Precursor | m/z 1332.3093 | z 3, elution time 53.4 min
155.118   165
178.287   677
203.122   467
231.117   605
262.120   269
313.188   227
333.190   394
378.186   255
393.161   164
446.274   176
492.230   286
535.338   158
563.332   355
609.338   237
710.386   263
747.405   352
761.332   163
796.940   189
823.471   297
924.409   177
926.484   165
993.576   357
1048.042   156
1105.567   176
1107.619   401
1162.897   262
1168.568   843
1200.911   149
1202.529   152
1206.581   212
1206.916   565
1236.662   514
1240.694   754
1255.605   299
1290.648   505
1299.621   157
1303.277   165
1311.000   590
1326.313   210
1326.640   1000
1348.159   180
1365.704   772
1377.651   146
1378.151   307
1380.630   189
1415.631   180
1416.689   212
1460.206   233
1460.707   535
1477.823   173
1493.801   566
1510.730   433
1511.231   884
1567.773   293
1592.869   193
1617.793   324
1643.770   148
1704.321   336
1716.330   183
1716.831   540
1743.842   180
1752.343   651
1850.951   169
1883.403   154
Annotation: a2 at 203.122, b2 at 231.117, internal FN at 262.120, y3 at 333.190, b3 at 378.186, internal MFN at 393.161, y4 at 446.274, b4 at 492.230, y5 at 609.338, y6 at 710.386, y13++ at 747.405, b7 at 761.332, y14++ at 796.940, y7 at 823.471, y9 at 993.576, y10 at 1107.619, y32+++ at 1206.581, y32+++ 13C at 1206.916, y11 at 1236.662, y33+++ at 1255.605, y22++ at 1290.648, precursor-H2O+++ at 1326.313, precursor-NH3+++ at 1326.640, y23++ at 1348.159, y12 at 1365.704, b13 at 1415.631, y24++ at 1416.689, y25++ at 1460.206, y25++ 13C at 1460.707, y13 at 1493.801, y26++ at 1510.730, y26++ 13C at 1511.231, y14 at 1592.869, y28++ at 1617.793, y31-NH3++ at 1743.842, y31++ at 1752.343, y16 at 1850.951
Best match: VMFNPGDTITSHDGWQMQVEEVKEENGLLTYIGTR [0.99]
Formula: C174H268N46O58S2 | Theoretical neutral mass: 3993.8877 Da | Cleavages seen: 21 of 34 | Precursor neutral mass: 3993.906 Da | Residues whose order the peaks leave open: V1-M2, P5-D7, T8-I9, G14-V19, G27-L28, G33-R35

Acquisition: Sample source (organism): Escherichia coli. Digestion protease: trypsin. Tandem mass spectra were obtained on Orbitrap Fusion Lumos by means of HCD fragmentation.